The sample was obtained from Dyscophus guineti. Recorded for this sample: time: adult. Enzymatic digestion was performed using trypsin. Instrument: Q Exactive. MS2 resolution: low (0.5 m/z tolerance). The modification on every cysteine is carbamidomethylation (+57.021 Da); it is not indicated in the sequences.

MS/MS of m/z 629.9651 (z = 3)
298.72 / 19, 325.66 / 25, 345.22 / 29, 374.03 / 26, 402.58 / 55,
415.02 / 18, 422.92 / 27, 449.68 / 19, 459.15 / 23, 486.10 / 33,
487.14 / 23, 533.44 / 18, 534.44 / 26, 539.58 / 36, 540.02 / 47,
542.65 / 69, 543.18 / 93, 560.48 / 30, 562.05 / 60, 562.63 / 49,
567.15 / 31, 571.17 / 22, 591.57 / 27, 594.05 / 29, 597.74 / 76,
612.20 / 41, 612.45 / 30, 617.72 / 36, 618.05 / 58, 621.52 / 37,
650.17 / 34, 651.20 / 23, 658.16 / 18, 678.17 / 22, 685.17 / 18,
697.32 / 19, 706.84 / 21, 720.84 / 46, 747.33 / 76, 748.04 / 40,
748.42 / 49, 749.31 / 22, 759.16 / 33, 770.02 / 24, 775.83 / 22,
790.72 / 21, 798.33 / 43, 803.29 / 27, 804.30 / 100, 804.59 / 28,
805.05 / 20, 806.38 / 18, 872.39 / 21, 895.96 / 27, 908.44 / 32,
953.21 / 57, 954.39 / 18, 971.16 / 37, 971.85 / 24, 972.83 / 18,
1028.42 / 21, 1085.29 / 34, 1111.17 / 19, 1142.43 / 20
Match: EYYVM[Oxidation]TPALGPPNEYK 90%
Formula: C87H126N18O27S | Mass error: -1.4 ppm | Intensity explained: 27% | Bonds covered: 7 of 15 | Source protein: PRIT domain-containing protein (A0AAU7BBB6) | Observed mass: 1886.873 Da
Fragment matches:
325.66,y5++
374.03,y6++
459.15,y8++
486.10,b8++
542.65,b9++
571.17,b10++
594.05,y11++
650.17,y5
747.33,y6
798.33,y14++
803.29,b6
804.30,y7
971.16,b8
1085.29,y10